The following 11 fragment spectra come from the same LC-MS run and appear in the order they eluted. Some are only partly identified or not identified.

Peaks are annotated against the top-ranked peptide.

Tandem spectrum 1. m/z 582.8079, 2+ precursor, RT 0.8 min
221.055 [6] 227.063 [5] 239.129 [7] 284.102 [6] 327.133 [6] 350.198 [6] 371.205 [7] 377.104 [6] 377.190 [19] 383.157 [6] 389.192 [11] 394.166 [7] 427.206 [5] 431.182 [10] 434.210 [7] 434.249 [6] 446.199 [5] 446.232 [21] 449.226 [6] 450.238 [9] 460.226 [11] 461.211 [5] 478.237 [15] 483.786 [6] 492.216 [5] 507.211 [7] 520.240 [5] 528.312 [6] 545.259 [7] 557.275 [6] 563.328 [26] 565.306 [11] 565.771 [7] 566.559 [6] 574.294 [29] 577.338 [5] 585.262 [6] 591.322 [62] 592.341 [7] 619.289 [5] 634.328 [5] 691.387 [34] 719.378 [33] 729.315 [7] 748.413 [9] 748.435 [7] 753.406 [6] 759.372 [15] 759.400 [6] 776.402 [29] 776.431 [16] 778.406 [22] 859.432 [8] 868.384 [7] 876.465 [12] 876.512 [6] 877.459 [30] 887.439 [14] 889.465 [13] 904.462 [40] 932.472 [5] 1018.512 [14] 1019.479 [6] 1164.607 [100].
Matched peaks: 446.232 [y4+], 574.294 [y5+ +Q], 377.190 [b3+ +RGY], 478.237 [b4+ +T], 591.322 [b5+ +L], 719.378 [b6+ +Q], 776.402 [b7+ +G], 904.462 [b8+ +Q], 1018.512 [b9+ +N], 371.205 [y3-H2O+], 460.226 [b4-H2O+], 461.211 [b4-NH3+], 759.372 [b7-NH3+], 887.439 [b8-NH3+], 563.328 [a5+], 691.387 [a6+], 876.465 [a8+], 1164.607 [precursor+]
Assignment: RGYTLQGQNK
Match probability: 99%

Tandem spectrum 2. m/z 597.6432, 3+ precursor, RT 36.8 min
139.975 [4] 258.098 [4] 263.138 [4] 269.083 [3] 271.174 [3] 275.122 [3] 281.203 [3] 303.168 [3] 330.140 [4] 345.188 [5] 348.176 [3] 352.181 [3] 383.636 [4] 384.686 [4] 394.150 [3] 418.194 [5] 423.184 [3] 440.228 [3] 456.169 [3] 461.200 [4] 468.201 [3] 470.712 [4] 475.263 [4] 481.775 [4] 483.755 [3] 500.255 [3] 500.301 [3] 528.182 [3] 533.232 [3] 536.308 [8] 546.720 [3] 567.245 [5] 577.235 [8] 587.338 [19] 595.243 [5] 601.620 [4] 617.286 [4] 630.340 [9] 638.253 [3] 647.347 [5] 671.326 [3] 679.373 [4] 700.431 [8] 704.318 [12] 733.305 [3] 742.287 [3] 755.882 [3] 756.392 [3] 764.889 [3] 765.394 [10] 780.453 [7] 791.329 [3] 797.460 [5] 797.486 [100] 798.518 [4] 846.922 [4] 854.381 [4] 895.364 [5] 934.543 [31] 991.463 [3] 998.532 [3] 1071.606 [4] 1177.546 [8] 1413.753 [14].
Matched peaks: 700.431 [y6+], 797.486 [y7+ +P], 934.543 [y8+ +H], 1071.606 [y9+ +H], 536.308 [y9++], 630.340 [y11++ +ST], 1413.753 [y13+ +GP], 764.889 [y14++ +D], 263.138 [b2+ +VY], 271.174 [y2-NH3+], 780.453 [y7-NH3+], 755.882 [y14-H2O++], 756.392 [y14-NH3++], 275.122 [internal-HH]
Assignment: VYDGPSTHHPLLGEIR
Match probability: 90%

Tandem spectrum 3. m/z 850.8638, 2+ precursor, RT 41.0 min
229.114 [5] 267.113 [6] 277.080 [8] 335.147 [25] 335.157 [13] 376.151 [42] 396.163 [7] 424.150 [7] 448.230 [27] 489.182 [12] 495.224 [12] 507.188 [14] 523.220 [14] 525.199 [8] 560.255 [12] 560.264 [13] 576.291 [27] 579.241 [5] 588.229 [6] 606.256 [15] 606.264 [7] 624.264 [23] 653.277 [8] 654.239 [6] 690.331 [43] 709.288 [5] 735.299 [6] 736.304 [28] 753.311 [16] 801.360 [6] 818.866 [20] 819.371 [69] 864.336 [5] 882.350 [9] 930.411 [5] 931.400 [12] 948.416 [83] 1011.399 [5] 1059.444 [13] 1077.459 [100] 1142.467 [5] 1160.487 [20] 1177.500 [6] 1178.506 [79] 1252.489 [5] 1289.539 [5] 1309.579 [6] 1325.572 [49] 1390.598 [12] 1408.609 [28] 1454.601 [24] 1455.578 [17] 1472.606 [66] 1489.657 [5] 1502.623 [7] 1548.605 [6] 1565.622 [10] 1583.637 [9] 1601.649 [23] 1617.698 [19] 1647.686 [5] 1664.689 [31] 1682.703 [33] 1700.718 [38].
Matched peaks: 335.147 [y2+ +C[+57.0215]R], 448.230 [y3+ +L], 576.291 [y4+ +Q], 690.331 [y5+ +N], 819.371 [y6+ +E], 948.416 [y7+ +E], 1077.459 [y8+ +E], 1178.506 [y9+ +T], 1325.572 [y10+ +F], 1472.606 [y11+ +M[+15.9949]], 1601.649 [y12+ +E], 229.114 [b2+ +VE], 376.151 [b3+ +M[+15.9949]], 523.220 [b4+ +F], 624.264 [b5+ +T], 753.311 [b6+ +E], 882.350 [b7+ +E], 1011.399 [b8+ +E], 801.360 [y6-H2O+], 930.411 [y7-H2O+], 1059.444 [y8-H2O+], 1160.487 [y9-H2O+], 1408.609 [y11-CH4SO+], 1454.601 [y11-H2O+], 1455.578 [y11-NH3+], 1583.637 [y12-H2O+], 606.256 [b5-H2O+], 735.299 [b6-H2O+], 864.336 [b7-H2O+], 495.224 [a4+], 818.866 [precursor-CH4SO++], 1700.718 [precursor+], 424.150 [internal-EM[+15.9949]F], 489.182 [internal-TEEE], 525.199 [internal-EM[+15.9949]FT]
Assignment: VEM[+15.9949]FTEEENQLC[+57.0215]R
Match probability: 99%

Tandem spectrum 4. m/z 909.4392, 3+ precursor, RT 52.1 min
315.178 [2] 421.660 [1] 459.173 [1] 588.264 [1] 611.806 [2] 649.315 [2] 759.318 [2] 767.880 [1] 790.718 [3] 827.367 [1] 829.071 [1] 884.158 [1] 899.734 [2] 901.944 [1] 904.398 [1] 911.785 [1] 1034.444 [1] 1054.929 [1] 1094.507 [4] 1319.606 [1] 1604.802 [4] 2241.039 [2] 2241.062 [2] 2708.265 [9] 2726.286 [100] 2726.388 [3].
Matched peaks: 1094.507 [y10+], 611.806 [y11++ +K], 1604.802 [y14+ +PVW], 2241.039 [y19+], 649.315 [b5+], 2726.286 [precursor+]
Assignment: EDIKYENTEPVWKPSYADGETVR
Match probability: 60%

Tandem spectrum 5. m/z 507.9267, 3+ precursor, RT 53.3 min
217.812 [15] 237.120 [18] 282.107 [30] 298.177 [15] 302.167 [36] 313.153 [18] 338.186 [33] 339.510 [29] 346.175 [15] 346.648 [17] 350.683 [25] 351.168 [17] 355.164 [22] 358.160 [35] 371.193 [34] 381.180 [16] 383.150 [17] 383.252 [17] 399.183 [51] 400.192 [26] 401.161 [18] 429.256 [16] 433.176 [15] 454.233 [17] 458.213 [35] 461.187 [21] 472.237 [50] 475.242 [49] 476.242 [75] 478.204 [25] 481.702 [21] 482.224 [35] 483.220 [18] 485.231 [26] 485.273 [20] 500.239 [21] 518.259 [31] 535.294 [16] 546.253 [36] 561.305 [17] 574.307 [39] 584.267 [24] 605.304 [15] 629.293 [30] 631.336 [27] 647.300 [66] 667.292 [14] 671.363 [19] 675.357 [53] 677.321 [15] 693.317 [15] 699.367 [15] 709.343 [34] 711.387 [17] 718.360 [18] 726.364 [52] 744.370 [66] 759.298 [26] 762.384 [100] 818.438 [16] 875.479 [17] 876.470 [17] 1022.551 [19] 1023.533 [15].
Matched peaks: 475.242 [y3+ +YHR], 574.307 [y4+ +V], 675.357 [y5+ +T], 338.186 [y5++], 762.384 [y6+ +S], 875.479 [y7+ +I], 1022.551 [y8+ +F], 561.305 [y9++ +V], 401.161 [b4+], 500.239 [b5+ +V], 647.300 [b6+ +F], 458.213 [y3-NH3+], 744.370 [y6-H2O+], 383.150 [b4-H2O+], 482.224 [b5-H2O+], 629.293 [b6-H2O+], 472.237 [a5+], 546.253 [internal-PDSVF]
Assignment: TPDSVFISTVYHR
Match probability: 99%

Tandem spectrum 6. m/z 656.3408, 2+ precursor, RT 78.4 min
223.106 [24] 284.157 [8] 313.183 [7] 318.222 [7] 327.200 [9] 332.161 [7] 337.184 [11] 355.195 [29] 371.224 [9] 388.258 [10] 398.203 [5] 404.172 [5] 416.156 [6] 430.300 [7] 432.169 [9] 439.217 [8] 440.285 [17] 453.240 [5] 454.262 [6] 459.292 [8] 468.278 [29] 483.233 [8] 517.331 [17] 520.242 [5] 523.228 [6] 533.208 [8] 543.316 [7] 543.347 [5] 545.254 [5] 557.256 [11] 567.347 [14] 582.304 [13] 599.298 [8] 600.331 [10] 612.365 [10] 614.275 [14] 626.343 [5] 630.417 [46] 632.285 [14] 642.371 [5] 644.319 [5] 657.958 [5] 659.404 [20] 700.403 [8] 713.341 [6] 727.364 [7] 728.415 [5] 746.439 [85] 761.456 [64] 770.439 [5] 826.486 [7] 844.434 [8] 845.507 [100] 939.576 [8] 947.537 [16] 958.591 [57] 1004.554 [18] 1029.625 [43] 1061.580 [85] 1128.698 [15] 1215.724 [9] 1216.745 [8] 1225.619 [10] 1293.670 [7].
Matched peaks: 430.300 [y4+], 517.331 [y5+ +S], 630.417 [y6+ +I], 761.456 [y7+ +M], 947.537 [y8+ +W], 1004.554 [y9+ +G], 1061.580 [y10+ +G], 533.208 [b5-H2O+], 223.106 [a2+], 332.161 [internal-MIS], 432.169 [internal-GGWM]
Assignment: SYGGWMISLVAK
Match probability: 99%

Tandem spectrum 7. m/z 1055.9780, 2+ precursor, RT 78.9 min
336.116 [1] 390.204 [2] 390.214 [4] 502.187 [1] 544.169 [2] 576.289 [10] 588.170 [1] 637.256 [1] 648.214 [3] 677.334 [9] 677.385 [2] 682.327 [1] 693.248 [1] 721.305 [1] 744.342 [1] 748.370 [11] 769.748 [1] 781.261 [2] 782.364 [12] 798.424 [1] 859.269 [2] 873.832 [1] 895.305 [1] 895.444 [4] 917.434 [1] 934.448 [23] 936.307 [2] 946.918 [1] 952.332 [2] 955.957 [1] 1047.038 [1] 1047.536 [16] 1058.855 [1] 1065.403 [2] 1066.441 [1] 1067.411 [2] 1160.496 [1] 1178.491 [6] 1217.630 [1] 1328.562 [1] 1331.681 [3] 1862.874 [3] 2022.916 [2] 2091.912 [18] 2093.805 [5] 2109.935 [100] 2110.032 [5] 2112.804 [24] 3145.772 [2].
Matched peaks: 390.214 [y3+ +QSR], 576.289 [y4+ +W], 677.334 [y5+ +T], 748.370 [y6+ +A], 934.448 [y7+ +W], 1047.536 [y8+ +I], 1217.630 [y10+ +GI], 1331.681 [y11+ +N], 502.187 [b5+], 917.434 [y7-NH3+], 648.214 [b6-NH3+], 1160.496 [b11-NH3+], 336.116 [internal-GYD]
Assignment: DSQNGYDNGIIWATWQSR
Match probability: 99%

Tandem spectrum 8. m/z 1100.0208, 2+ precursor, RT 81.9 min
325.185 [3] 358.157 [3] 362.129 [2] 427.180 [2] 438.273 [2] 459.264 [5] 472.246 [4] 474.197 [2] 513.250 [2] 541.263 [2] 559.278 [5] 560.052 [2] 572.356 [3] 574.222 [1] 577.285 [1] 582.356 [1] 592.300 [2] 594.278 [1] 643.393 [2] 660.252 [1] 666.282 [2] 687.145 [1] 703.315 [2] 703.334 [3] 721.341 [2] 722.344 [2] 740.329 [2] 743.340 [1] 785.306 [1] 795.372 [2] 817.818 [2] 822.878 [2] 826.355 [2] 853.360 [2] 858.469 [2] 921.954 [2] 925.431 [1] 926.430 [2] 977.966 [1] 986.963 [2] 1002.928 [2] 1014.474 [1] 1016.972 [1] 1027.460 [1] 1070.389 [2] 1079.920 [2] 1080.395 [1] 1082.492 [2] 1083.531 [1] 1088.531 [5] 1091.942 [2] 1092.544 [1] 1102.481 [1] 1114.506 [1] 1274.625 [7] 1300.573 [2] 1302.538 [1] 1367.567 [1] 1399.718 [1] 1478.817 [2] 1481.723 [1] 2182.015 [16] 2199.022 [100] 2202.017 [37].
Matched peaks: 459.264 [y4+], 572.356 [y5+ +L], 643.393 [y6+ +A], 858.469 [y8+ +NT], 1088.531 [y10+ +DD], 1274.625 [y11+ +W], 358.157 [b3+ +VEE], 721.341 [b6+ +ISY], 925.431 [b8+ +GF], 703.334 [b6-H2O+]
Assignment: VEEISYGFWDDNTALNGIR
Match probability: 90%

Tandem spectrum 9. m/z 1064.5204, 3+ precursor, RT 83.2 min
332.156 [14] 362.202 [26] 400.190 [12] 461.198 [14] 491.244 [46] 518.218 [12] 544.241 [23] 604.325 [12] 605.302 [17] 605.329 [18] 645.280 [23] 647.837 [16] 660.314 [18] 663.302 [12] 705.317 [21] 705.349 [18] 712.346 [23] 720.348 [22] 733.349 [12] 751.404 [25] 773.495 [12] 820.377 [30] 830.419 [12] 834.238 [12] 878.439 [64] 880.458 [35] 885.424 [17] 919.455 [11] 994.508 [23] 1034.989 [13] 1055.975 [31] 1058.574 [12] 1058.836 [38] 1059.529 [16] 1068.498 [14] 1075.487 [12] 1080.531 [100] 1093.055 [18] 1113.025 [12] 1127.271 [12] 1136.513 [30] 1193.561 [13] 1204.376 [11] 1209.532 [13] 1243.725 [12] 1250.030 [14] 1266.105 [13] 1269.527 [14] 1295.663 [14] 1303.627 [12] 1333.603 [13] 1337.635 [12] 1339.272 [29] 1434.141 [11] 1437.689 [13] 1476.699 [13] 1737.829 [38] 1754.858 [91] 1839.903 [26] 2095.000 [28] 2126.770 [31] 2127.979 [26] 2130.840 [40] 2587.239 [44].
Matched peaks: 362.202 [y3+ +NTK], 491.244 [y4+ +E], 604.325 [y5+ +L], 751.404 [y6+ +F], 1080.531 [y9+ +SNQ], 647.837 [y11++ +TI], 712.346 [y12++ +E], 1754.858 [y15+ +PYA], 2587.239 [y23+], 605.302 [b5+], 733.349 [b6+ +Q], 820.377 [b7+ +S], 1136.513 [b10+ +TSQ], 1437.689 [b13+ +SLT], 1737.829 [y15-NH3+], 919.455 [y16-H2O++], 2095.000 [b19-NH3+], 1058.836 [precursor-NH3+++], 461.198 [internal-PYAE]
Assignment: LQEYAQSTSQSLTPYAETISNQFLENTK
Match probability: 90%

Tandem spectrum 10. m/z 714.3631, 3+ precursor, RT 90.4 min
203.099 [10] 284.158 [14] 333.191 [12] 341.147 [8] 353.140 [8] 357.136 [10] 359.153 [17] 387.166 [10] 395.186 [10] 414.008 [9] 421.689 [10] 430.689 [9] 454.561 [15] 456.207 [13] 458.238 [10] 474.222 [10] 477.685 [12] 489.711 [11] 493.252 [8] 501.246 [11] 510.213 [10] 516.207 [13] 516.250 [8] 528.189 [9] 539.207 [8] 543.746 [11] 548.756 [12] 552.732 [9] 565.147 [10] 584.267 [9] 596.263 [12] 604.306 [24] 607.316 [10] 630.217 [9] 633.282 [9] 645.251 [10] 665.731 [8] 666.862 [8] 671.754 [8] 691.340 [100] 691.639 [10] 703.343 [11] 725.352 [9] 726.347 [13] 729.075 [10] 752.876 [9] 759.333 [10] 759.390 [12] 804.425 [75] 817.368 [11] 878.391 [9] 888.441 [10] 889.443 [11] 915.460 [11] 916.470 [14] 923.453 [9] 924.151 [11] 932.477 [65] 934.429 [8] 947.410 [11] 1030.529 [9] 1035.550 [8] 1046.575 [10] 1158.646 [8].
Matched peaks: 333.191 [y2+ +WK], 604.306 [y5+ +AEA], 691.340 [y6+ +S], 804.425 [y7+ +I], 932.477 [y8+ +Q], 1158.646 [y10+ +IL], 474.222 [b5+], 516.250 [y4-NH3+], 915.460 [y8-NH3+], 458.238 [y8-NH3++], 456.207 [b5-H2O+], 878.391 [b9-H2O+], 359.153 [internal-SAEA], 387.166 [internal-EAW]
Assignment: GSVTEYSATSILQISAEAWK
Match probability: 90%

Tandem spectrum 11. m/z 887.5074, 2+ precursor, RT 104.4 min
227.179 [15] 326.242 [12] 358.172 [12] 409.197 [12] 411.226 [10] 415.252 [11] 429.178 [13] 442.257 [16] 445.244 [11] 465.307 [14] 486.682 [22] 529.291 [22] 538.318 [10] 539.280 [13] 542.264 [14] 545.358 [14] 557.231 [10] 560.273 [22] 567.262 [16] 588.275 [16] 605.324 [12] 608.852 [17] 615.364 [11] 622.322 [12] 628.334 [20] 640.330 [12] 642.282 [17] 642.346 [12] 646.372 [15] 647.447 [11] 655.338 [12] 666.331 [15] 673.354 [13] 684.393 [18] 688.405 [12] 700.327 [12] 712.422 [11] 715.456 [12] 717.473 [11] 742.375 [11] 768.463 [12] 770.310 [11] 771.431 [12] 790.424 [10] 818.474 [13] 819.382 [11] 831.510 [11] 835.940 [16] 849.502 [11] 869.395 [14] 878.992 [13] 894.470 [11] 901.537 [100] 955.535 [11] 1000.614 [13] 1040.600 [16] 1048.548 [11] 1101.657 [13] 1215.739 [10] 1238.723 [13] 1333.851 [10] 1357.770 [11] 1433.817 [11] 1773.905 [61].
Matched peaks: 545.358 [y5+], 901.537 [y9+], 1000.614 [y10+ +V], 1101.657 [y11+ +T], 560.273 [b5+], 673.354 [b6+ +L], 411.226 [b4-H2O+], 542.264 [b5-H2O+], 655.338 [b6-H2O+], 878.992 [precursor-NH3++], 445.244 [internal-LSML]
Assignment: IDLSMLTVADGLTLAIK
Match probability: 90%

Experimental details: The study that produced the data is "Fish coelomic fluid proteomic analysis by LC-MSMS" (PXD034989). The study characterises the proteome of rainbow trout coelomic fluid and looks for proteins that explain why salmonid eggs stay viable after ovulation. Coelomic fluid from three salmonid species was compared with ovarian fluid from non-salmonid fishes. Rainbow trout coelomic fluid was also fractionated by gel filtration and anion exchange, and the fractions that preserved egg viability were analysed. Protease: trypsin. The peptides were measured on timsTOF Pro.